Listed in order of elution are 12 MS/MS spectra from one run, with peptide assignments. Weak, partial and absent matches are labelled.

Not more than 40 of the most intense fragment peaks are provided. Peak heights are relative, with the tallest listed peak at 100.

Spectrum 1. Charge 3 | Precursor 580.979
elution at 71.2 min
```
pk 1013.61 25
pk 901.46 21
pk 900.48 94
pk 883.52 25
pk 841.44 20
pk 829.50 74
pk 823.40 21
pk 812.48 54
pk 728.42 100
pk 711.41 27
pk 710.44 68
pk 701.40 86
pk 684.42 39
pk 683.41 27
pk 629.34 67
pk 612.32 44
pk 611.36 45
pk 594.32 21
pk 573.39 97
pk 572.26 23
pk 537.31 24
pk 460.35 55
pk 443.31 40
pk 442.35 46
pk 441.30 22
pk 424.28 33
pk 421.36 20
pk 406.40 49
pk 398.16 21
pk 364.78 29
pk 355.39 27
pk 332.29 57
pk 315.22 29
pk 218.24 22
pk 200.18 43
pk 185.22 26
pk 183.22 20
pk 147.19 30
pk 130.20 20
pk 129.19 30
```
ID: QAN[+0.9840]GSLGVLAQQLQNAK
Conf.: 0.98
Other contenders: n/a
Formula: C73H125N23O26
Monoisotopic mass: 1739.9166 Da
Intensity explained: 70%
Marked peaks:
* 129.19 = y1-H2O+
* 147.19 = y1+
* 183.22 = b2-NH3+
* 200.18 = b2+
* 218.24 = y2+
* 315.22 = b3+
* 332.29 = y3+
* 364.78 = b8++
* 421.36 = b9++
* 441.30 = b5-H2O+
* 442.35 = y4-H2O+
* 460.35 = y4+
* 572.26 = b6+
* 573.39 = y5+
* 611.36 = b7-H2O+
* 629.34 = b7+
* 683.41 = y6-H2O+
* 701.40 = y6+
* 728.42 = b8+
* 823.40 = b9-H2O+
* 829.50 = y7+
* 841.44 = b9+
* 883.52 = y8-NH3+
* 900.48 = y8+
* 901.46 = y8+ iso1
* 1013.61 = y9+

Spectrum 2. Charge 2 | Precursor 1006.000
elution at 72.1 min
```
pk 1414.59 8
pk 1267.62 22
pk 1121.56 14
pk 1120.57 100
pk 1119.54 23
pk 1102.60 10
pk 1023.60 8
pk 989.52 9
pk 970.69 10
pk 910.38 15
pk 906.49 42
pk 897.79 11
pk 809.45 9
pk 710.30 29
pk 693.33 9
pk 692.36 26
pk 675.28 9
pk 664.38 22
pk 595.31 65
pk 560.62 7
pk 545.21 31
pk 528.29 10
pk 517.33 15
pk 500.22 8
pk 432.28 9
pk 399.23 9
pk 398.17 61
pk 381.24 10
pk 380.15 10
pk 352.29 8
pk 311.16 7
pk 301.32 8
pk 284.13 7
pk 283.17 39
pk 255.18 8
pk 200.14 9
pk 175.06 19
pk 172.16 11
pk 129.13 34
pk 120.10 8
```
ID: AKPGQDFFPLTVN[+0.9840]YQER
Conf.: 0.98
Other contenders: n/a
Formula: C92H135N23O28
Monoisotopic mass: 2009.9847 Da
Intensity explained: 56%
Marked peaks:
* 120.10 = immonium F
* 172.16 = a2+
* 175.06 = y1+
* 200.14 = b2+
* 432.28 = y3+
* 560.62 = y9++
* 595.31 = y4+
* 692.36 = y5-H2O+
* 693.33 = y5-H2O+ iso1
* 710.30 = y5+
* 809.45 = y6+
* 906.49 = y15++
* 910.38 = y7+
* 970.69 = y16++
* 1023.60 = y8+
* 1102.60 = y9-H2O+
* 1120.57 = y9+
* 1121.56 = y9+ iso1
* 1267.62 = y10+
* 1414.59 = y11+

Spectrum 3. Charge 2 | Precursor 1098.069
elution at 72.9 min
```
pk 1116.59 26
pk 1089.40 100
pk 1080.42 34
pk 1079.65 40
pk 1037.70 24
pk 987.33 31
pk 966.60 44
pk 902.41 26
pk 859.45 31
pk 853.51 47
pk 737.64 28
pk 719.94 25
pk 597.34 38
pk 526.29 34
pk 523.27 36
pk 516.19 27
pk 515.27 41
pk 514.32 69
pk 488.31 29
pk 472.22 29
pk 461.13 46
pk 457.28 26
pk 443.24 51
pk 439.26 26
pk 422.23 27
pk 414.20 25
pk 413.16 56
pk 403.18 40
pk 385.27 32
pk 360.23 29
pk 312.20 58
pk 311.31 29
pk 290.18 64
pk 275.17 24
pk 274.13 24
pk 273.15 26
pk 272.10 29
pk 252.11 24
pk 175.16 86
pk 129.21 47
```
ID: [+26.0157]-LGYTFNHQELLQQALTHR
Conf.: 0.85
Other contenders: another sequence or form (prob. 0.15)
Monoisotopic mass: 2194.1283 Da
Intensity explained: 47%
Marked peaks:
* 175.16 = y1+
* 312.20 = y2+
* 360.23 = b3+
* 413.16 = y3+
* 443.24 = b4-H2O+
* 461.13 = b4+
* 526.29 = y4+
* 597.34 = y5+
* 737.64 = y12++
* 853.51 = y7+
* 859.45 = b7+
* 966.60 = y8+
* 1079.65 = y9+
* 1089.40 = parent-H2O++
* 1116.59 = b9+

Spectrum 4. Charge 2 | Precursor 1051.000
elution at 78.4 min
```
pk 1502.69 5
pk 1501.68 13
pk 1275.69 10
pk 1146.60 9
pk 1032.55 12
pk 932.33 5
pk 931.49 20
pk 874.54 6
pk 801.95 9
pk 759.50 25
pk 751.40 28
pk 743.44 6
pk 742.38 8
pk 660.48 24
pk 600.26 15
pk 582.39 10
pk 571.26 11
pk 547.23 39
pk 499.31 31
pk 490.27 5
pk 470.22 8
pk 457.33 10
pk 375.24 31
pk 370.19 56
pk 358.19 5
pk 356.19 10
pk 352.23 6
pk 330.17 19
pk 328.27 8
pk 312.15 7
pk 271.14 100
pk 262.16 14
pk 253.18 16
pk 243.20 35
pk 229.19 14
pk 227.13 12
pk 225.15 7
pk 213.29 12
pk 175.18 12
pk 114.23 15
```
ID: [+42.0106]-VEVETPEENTGDVIGDLSR
Conf.: 0.85
Other contenders: another sequence or form (prob. 0.15)
Formula: C87H141N23O37
Monoisotopic mass: 2099.9859 Da
Intensity explained: 84%
Marked peaks:
* 114.23 = a1+
* 175.18 = y1+
* 243.20 = a2+
* 253.18 = b2-H2O+
* 262.16 = y2+
* 271.14 = b2+
* 352.23 = b3-H2O+
* 358.19 = y3-NH3+
* 370.19 = b3+
* 375.24 = y3+
* 457.33 = y9-H2O++
* 490.27 = y4+
* 499.31 = b4+
* 547.23 = y5+
* 582.39 = b5-H2O+
* 600.26 = b5+
* 660.48 = y6+
* 742.38 = y7-NH3+ or y14-H2O++
* 751.40 = y14++
* 759.50 = y7+
* 801.95 = y15++
* 874.54 = y8+
* 931.49 = y9+
* 932.33 = y9+ iso1
* 1032.55 = y10+
* 1146.60 = y11+
* 1275.69 = y12+
* 1501.68 = y14+
* 1502.69 = y14+ iso1

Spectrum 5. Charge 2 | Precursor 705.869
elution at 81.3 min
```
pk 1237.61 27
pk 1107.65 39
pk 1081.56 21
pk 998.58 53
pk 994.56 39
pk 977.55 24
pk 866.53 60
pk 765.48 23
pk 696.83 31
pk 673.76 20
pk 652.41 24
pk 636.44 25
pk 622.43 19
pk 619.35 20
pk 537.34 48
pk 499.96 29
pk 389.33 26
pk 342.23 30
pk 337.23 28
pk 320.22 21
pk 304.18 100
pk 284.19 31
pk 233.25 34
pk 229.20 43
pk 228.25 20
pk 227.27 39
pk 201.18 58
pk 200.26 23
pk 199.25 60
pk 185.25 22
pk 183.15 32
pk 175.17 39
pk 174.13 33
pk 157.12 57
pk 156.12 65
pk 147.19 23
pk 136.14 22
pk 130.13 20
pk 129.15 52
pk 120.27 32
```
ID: GVM[+15.9949]LQTLDSLW[+3.9949]K
Conf.: 0.90
Other contenders: n/a
Formula: C62H103N15O20S
Monoisotopic mass: 1409.7225 Da
Intensity explained: 40%
Marked peaks:
* 129.15 = a2+
* 147.19 = y1+
* 304.18 = b3+
* 320.22 = y2-NH3+
* 337.23 = y2+
* 389.33 = a4+
* 537.34 = y4+
* 652.41 = y5+
* 696.83 = parent-H2O++
* 765.48 = y6+
* 866.53 = y7+
* 977.55 = y8-NH3+
* 994.56 = y8+
* 1107.65 = y9+
* 1237.61 = y10-NH3+

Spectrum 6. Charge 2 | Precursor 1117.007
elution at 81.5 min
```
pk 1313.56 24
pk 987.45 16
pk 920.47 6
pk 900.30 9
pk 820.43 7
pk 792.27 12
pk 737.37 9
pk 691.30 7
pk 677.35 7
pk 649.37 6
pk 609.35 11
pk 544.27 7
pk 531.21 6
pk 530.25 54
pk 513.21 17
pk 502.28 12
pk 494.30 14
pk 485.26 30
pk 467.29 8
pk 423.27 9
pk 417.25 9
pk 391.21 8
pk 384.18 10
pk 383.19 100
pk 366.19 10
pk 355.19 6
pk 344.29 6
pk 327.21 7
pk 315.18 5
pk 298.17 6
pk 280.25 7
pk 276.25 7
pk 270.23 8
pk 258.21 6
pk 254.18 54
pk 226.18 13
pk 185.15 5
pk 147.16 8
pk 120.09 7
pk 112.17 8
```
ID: [+26.0157]-INEFFDQPTQSYQDAFEK
Conf.: 0.90
Other contenders: n/a
Monoisotopic mass: 2232.0011 Da
Intensity explained: 79%
Marked peaks:
* 112.17 = a1+
* 120.09 = immonium F
* 147.16 = y1+
* 226.18 = a2+
* 254.18 = b2+
* 258.21 = y2-H2O+
* 276.25 = y2+
* 355.19 = a3+
* 366.19 = b3-NH3+
* 383.19 = b3+
* 384.18 = b3+ iso1
* 423.27 = y3+
* 494.30 = y4+
* 502.28 = a4+
* 513.21 = b4-NH3+
* 530.25 = b4+
* 531.21 = b4+ iso1
* 609.35 = y5+
* 649.37 = a5+
* 677.35 = b5+
* 737.37 = y6+
* 792.27 = b6+
* 900.30 = y7+
* 920.47 = b7+
* 987.45 = y8+
* 1313.56 = y11+

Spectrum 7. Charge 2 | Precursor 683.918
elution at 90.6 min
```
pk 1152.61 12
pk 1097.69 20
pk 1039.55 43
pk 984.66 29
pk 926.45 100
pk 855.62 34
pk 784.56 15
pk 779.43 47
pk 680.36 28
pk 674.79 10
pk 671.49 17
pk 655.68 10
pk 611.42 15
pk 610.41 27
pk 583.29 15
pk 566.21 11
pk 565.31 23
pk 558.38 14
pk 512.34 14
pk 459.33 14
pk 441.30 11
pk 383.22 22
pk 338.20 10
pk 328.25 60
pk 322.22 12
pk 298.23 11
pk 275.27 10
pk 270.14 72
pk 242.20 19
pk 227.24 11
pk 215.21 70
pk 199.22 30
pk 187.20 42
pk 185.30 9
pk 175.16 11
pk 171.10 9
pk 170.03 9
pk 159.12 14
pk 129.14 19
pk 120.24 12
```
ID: [+26.0157]-ENLEALLVALKK
Conf.: 0.85
Other contenders: another sequence or form (prob. 0.15)
Monoisotopic mass: 1365.8232 Da
Intensity explained: 37%
Marked peaks:
* 129.14 = y1-H2O+
* 242.20 = a2+
* 270.14 = b2+
* 275.27 = y2+
* 383.22 = b3+
* 441.30 = y4-H2O+
* 459.33 = y4+
* 512.34 = b4+
* 558.38 = y5+
* 565.31 = b5-H2O+
* 583.29 = b5+
* 671.49 = y6+
* 674.79 = parent-H2O++
* 784.56 = y7+
* 855.62 = y8+
* 984.66 = y9+
* 1097.69 = y10+

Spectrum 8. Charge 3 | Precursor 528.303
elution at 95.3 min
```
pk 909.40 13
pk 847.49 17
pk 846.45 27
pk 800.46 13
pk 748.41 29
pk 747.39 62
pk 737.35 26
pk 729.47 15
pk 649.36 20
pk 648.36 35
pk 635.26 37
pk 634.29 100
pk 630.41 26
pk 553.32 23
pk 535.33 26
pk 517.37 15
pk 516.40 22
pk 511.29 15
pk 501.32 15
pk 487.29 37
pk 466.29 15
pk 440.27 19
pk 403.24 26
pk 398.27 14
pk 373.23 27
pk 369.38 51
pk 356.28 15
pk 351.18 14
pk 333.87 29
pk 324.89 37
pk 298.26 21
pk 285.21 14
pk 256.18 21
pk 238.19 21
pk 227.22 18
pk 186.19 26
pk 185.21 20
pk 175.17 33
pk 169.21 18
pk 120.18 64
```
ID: [+42.0106]-IAAPASLAVLFNPTR
Conf.: 0.70
Other contenders: another sequence or form (prob. 0.30)
Marked peaks:
* 120.18 = immonium F
* 175.17 = y1+
* 227.22 = b2+
* 298.26 = b3+
* 324.89 = b7-H2O++
* 333.87 = b7++
* 369.38 = b8++
* 373.23 = y3+
* 466.29 = b5+
* 487.29 = y4+
* 535.33 = b6-H2O+
* 553.32 = b6+
* 634.29 = y5+
* 635.26 = y5+ iso1
* 648.36 = b7-H2O+
* 649.36 = b7-H2O+ iso1
* 729.47 = y6-H2O+
* 737.35 = b8+
* 747.39 = y6+
* 748.41 = y6+ iso1
* 846.45 = y7+
* 847.49 = y7+ iso1

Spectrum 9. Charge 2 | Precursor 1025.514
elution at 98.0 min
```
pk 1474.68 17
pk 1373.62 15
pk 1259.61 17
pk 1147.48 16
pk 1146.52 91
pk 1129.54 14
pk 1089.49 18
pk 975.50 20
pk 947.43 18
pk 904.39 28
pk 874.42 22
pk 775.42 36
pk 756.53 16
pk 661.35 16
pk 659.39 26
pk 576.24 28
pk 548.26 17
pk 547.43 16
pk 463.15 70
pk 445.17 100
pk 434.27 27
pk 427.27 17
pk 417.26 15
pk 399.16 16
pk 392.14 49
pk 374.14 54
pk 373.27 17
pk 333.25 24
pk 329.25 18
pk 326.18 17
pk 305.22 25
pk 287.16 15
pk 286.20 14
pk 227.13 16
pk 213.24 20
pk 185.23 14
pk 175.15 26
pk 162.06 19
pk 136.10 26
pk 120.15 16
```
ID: [+43.0058]-FNSAITNLGNTVNNLTSAR
Conf.: 0.90
Other contenders: n/a
Formula: C85H140N28O31
Monoisotopic mass: 2049.0239 Da
Intensity explained: 78%
Marked peaks:
* 120.15 = immonium F
* 175.15 = y1+
* 287.16 = b2-H2O+
* 305.22 = b2+
* 333.25 = y3+
* 374.14 = b3-H2O+
* 392.14 = b3+
* 417.26 = y4-NH3+
* 434.27 = y4+
* 445.17 = b4-H2O+
* 463.15 = b4+
* 547.43 = y5+
* 548.26 = a5+
* 576.24 = b5+
* 659.39 = b6-H2O+
* 661.35 = y6+
* 775.42 = y7+
* 874.42 = y8+
* 904.39 = b8+
* 975.50 = y9+
* 1089.49 = y10+
* 1129.54 = y11-NH3+
* 1146.52 = y11+
* 1147.48 = y11+ iso1
* 1259.61 = y12+
* 1373.62 = y13+
* 1474.68 = y14+

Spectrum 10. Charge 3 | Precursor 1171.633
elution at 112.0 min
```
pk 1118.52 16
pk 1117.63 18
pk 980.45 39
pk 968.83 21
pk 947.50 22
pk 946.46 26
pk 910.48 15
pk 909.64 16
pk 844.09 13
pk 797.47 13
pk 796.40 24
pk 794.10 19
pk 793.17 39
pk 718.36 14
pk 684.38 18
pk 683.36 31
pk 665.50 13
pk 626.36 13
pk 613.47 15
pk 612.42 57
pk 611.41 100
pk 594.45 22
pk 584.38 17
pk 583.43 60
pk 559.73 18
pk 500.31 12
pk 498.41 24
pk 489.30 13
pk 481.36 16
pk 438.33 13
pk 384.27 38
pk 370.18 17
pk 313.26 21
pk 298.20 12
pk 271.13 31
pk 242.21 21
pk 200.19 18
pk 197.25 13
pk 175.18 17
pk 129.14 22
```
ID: KVAAQIPN[+0.9840]GSTLFIDIGTTPEAVAHALLGHSNLR
Conf.: 0.40
Other contenders: another sequence or form (prob. 0.60)
Marked peaks:
* 175.18 = y1+
* 200.19 = a2+
* 271.13 = a3+
* 370.18 = b4+
* 384.27 = y3-H2O+
* 481.36 = b5-NH3+
* 489.30 = y4+
* 498.41 = b5+
* 583.43 = a6+
* 594.45 = b6-NH3+
* 611.41 = b6+
* 626.36 = y5+
* 683.36 = y6+
* 684.38 = y6+ iso1
* 793.17 = y15++
* 796.40 = y7+
* 797.47 = y7+ iso1
* 909.64 = y8+
* 980.45 = y9+
* 1117.63 = y10+

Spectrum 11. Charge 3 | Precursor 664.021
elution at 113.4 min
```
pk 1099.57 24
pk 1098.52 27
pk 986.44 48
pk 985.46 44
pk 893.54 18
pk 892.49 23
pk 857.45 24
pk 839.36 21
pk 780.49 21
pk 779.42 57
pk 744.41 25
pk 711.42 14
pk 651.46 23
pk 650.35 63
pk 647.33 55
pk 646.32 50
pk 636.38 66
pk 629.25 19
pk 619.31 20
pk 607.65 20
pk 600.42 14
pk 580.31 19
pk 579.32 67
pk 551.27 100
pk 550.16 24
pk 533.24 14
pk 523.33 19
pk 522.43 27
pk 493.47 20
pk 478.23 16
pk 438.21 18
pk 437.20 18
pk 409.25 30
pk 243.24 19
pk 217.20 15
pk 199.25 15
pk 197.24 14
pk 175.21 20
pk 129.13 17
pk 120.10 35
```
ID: no confident match

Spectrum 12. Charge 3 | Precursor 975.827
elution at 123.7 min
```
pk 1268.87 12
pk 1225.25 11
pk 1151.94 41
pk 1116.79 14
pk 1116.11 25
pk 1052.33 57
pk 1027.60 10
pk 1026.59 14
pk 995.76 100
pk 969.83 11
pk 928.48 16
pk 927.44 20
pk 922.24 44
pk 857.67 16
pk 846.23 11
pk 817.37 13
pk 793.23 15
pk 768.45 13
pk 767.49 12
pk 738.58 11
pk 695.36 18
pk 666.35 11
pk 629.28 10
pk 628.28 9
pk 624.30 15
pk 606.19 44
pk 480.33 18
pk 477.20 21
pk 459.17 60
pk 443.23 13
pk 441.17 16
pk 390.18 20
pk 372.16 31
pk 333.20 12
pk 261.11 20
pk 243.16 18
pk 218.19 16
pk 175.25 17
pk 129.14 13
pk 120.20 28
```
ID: [+27.9949]-MTESFAQLFEESLKEIETRPGSIVR
Conf.: 0.90
Other contenders: n/a
Formula: C128H205N33O43S
Monoisotopic mass: 2924.4590 Da
Intensity explained: 79%
Marked peaks:
* 120.20 = immonium F
* 175.25 = y1+
* 243.16 = b2-H2O+
* 261.11 = b2+
* 372.16 = b3-H2O+
* 390.18 = b3+
* 443.23 = y8++
* 459.17 = b4-H2O+
* 477.20 = b4+
* 606.19 = b5-H2O+
* 624.30 = b5+
* 628.28 = y6+
* 695.36 = b6+
* 767.49 = y7-NH3+
* 768.45 = y20+++
* 793.23 = y14++
* 817.37 = y21+++
* 846.23 = y22+++
* 857.67 = y15++
* 922.24 = y16++
* 969.83 = parent-H2O+++
* 995.76 = y17++
* 1052.33 = y18++
* 1116.11 = y19++
* 1151.94 = y20++
* 1225.25 = y21++
* 1268.87 = y22++

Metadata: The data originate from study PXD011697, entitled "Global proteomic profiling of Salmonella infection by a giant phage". Conditions of this sample: organism: Salmonella enterica serovar Typhimurium; material: cells; medium: M9CA medium with glucose. Proteins were cut into peptides with trypsin. Source instrument: Orbitrap Fusion Lumos. The fragment scans are low resolution (about ±0.5 m/z).